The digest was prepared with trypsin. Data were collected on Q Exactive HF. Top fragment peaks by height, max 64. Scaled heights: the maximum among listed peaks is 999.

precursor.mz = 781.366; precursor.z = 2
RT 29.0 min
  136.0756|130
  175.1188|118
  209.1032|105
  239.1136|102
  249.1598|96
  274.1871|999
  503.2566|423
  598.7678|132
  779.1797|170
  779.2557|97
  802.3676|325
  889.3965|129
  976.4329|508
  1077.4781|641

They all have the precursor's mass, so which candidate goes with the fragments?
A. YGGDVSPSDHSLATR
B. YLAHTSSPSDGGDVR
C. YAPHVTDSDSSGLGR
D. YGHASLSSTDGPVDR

Answer: B
Matched ions (b and y): 1 for A, 7 for B, 1 for C and 1 for D.

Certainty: 0.99
Fragment ions:
- y2, 274.1871
- y11, 1077.4781
- y10, 976.4329
- y5, 503.2566
- y8, 802.3676
- y12-H2O++, 598.7678
- Y immonium, 136.0756
- y9, 889.3965
- y1, 175.1188
- internal AH, 209.1032
- internal HT, 239.1136
- a2, 249.1598